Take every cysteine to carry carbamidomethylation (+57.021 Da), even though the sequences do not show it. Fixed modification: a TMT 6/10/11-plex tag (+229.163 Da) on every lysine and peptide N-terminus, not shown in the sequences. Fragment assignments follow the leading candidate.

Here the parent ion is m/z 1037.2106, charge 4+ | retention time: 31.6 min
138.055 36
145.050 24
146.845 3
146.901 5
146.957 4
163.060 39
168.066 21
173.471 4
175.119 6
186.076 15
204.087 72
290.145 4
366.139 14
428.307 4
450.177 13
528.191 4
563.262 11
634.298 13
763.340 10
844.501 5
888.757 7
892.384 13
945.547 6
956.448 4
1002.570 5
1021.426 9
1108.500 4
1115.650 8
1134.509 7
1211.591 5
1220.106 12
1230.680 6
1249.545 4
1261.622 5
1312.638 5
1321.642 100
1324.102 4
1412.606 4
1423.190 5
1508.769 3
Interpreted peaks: 175.119 (y1), 290.145 (y2), 450.177 (y3), 563.262 (y4), 634.298 (y5), 763.340 (y6), 892.384 (y7), 1021.426 (y8), 1134.509 (y9), 1249.545 (y10), 1412.606 (y11), 428.307 (b2), 138.055 (HexNAc fragment), 168.066 (HexNAc-2H2O), 186.076 (HexNAc-H2O), 204.087 (HexNAc), 366.139 (HexHexNAc), 528.191 (Hex2HexNAc), 1220.106 (Y0++), 1321.642 (Y1++), 1423.190 (Y2++)
Top hit: VVN[Glycan:HexNAc6Hex3]VTGIDYDLEEEALCDR isolated at M+2
Est. probability: 90%
Mods: an N-glycan of composition HexNAc6Hex3 on N3
Chemical formula: C167[13C]4H276N31[15N]O83S
Cleavages seen: 12 of 18
Measured neutral mass: 4144.813 Da (M+2 peak)

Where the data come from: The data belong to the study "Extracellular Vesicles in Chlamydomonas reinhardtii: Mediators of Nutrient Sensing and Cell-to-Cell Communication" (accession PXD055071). The specimen is from Chlamydomonas reinhardtii. Experimental condition: material: extracellular vesicles from culture medium. Proteins were digested with trypsin. Instrument used: Orbitrap Fusion. Fragmentation used: HCD.